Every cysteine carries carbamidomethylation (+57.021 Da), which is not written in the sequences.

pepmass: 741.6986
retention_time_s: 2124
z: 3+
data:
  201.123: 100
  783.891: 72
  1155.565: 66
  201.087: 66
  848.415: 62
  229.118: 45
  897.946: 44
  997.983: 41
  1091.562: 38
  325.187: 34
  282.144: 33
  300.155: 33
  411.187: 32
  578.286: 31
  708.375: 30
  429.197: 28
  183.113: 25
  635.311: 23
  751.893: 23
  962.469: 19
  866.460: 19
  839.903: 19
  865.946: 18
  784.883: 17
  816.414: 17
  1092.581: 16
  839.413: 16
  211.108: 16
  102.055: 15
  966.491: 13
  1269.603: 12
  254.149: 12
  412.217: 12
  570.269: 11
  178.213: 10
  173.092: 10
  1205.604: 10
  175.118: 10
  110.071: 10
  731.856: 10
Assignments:
175.118 y1
570.269 y4
1155.565 y9
578.286 y9²⁺
1269.603 y10
635.311 y10²⁺
783.891 y13²⁺
848.415 y14²⁺
897.946 y15²⁺
962.469 y16²⁺
997.983 y17²⁺
229.118 b2
300.155 b3
429.197 b4
1091.562 y9-CH4SO
1205.604 y10-CH4SO
731.856 y12-NH3²⁺
751.893 y13-CH4SO²⁺
816.414 y14-CH4SO²⁺
839.413 y14-H2O²⁺
839.903 y14-NH3²⁺
865.946 y15-CH4SO²⁺
211.108 b2-H2O
282.144 b3-H2O
411.187 b4-H2O
102.055 a1
201.123 a2
173.092 internal AE-CO
201.087 internal AE
325.187 internal PLN
412.217 internal SPLN
866.460 y15-CH4SO²⁺ 13C
1092.581 y9-CH4SO 13C
Top hit: EVAEVESPLNPSCKIM(+15.99)TFR [99%]
Mods: oxidation on M16 | Formula: C95H155N25O32S2 | Calculated mass: 2222.0711 Da | Error: +1.3 ppm | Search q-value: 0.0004 | Measured neutral mass: 2222.074 Da | Stretches of unproven order: E1-V2, S7-L9, P11-I15, M16-F18

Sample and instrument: Conditions of this sample: run type: standard; material: synthetic tryptic peptide pool. Precursors were fragmented using HCD; instrument: Orbitrap Fusion ETD. Origin: chemical peptide synthesis.